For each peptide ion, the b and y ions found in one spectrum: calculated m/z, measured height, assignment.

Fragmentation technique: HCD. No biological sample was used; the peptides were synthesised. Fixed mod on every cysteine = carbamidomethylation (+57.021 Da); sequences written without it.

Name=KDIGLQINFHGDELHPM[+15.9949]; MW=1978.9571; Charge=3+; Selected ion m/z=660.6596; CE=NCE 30
|m/z|Abund [%]|Annotation|
|---|---|---|
|1212.510|5|y10|
|1098.467|4|y9|
|1029.573|6|b9|
|951.399|11|y8|
|926.438|19|y16^2|
|882.504|5|b8|
|868.925|15|y15^2|
|859.436|15|b15^2|
|814.340|23|y7|
|812.383|19|y14^2|
|790.907|6|b14^2|
|783.872|4|y13^2|
|768.461|3|b7|
|757.319|2|y6|
|734.365|10|b13^2|
|727.330|5|y12^2|
|669.844|4|b12^2|
|663.301|5|y11^2|
|642.292|6|y5|
|606.759|5|y10^2|
|583.819|2|b10^2|
|549.737|3|y9^2|
|527.319|5|b5|
|513.249|3|y4|
|476.203|11|y8^2|
|414.235|2|b4|
|400.165|4|y3|
|357.213|9|b3|
|328.192|2|b6^2|
|263.106|100|y2|
|244.129|10|b2|
|166.053|13|y1|
//

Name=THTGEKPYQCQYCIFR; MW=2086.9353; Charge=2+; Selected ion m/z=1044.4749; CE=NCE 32
|m/z|Abund [%]|Annotation|
|---|---|---|
|1748.788|15|y13|
|1562.724|14|y11|
|1434.629|100|y10|
|1174.513|10|y8|
|1046.455|9|y7|
|993.951|12|y15^2|
|925.422|21|y14^2|
|717.818|9|y10^2|
|654.321|23|b6|
|526.226|23|b5|
|340.162|20|b3|
|239.114|63|b2|
|175.119|10|y1|
//

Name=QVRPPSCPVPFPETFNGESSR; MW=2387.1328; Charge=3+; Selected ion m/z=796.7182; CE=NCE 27
|m/z|Abund [%]|Annotation|
|---|---|---|
|1367.623|100|y12|
|1270.570|9|y11|
|1265.646|14|b11|
|1123.501|69|y10|
|1081.010|10|y19^2|
|1026.449|7|y9|
|1021.525|79|b9|
|1002.960|2|y18^2|
|922.456|2|b8|
|897.406|15|y8|
|825.404|57|b7|
|796.898|60|b14^2|
|684.315|39|y12^2|
|681.853|2|b12^2|
|665.373|5|b6|
|649.290|6|y6|
|635.789|8|y11^2|
|633.327|7|b11^2|
|562.254|87|y10^2|
|559.792|10|b10^2|
|535.247|5|y5|
|511.266|28|b9^2|
|461.732|28|b8^2|
|413.205|21|b7^2|
|384.235|9|b3|
|349.183|4|y3|
|228.134|8|b2|
|175.119|3|y1|
//

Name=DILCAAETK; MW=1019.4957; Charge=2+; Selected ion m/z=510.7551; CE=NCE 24
|m/z|Abund [%]|Annotation|
|---|---|---|
|792.392|100|y7|
|679.308|69|y6|
|519.277|26|y5|
|448.240|10|y4|
|396.700|58|y7^2|
|377.203|5|y3|
|342.202|15|b3|
|248.160|10|y2|
|229.118|58|b2|
|147.113|14|y1|
//

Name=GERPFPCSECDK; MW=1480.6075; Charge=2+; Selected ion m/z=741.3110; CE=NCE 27
|m/z|Abund [%]|Annotation|
|---|---|---|
|1335.509|100|b11|
|1220.482|38|b10|
|1139.450|93|y9|
|1060.452|91|b9|
|895.328|71|y7|
|844.377|32|b7|
|648.279|37|y10^2|
|638.245|19|y5|
|587.294|74|b5|
|530.729|15|b9^2|
|422.170|58|y3|
|343.172|99|b3|
|262.140|48|y2|
|147.113|60|y1|
//

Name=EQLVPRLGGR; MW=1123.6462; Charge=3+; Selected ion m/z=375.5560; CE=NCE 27
|m/z|Abund [%]|Annotation|
|---|---|---|
|655.400|1|y6|
|567.314|1|b5|
|558.347|1|y5|
|498.309|4|y9^2|
|434.280|49|y8^2|
|402.246|3|y4|
|377.738|32|y7^2|
|371.193|1|b3|
|328.204|100|y6^2|
|289.162|1|y3|
|279.677|2|y5^2|
|258.108|2|b2|
|232.140|1|y2|
|175.119|2|y1|
//

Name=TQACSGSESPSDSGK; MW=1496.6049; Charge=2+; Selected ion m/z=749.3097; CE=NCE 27
|m/z|Abund [%]|Annotation|
|---|---|---|
|1268.506|100|y13|
|1207.453|3|b12|
|1197.469|51|y12|
|1037.438|58|y11|
|950.406|52|y10|
|908.341|9|b9|
|893.385|25|y9|
|821.309|5|b8|
|806.353|18|y8|
|698.786|8|y14^2|
|692.267|2|b7|
|677.310|37|y7|
|634.757|43|y13^2|
|605.235|4|b6|
|599.238|4|y12^2|
|590.278|35|y6|
|548.213|9|b5|
|461.181|14|b4|
|406.193|3|y4|
|301.151|47|b3|
|291.166|12|y3|
|230.114|93|b2|
|204.134|4|y2|
//

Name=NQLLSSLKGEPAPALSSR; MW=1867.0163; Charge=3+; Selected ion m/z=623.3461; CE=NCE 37
|m/z|Abund [%]|Annotation|
|---|---|---|
|1112.606|18|y11|
|984.511|70|y10|
|927.489|18|y9|
|798.447|100|y8|
|701.394|13|y7|
|700.381|9|y14^2|
|630.357|99|y6|
|556.807|16|y11^2|
|533.304|33|y5|
|462.267|27|y4|
|356.193|38|b3|
|349.183|14|y3|
|315.682|30|y6^2|
|243.109|80|b2|
|175.119|45|y1|
//

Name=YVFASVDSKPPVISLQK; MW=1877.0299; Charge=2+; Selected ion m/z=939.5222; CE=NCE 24
|m/z|Abund [%]|Annotation|
|---|---|---|
|1615.905|10|y15|
|1603.873|9|b15|
|1403.757|10|b13|
|1397.800|12|y13|
|1211.699|28|y11|
|1096.672|30|y10|
|1009.640|9|y9|
|997.499|18|b9|
|881.545|100|y8|
|869.404|12|b8|
|808.456|29|y15^2|
|782.372|11|b7|
|481.245|12|b4|
|475.287|13|y4|
|410.207|17|b3|
|275.171|14|y2|
|263.139|15|b2|
//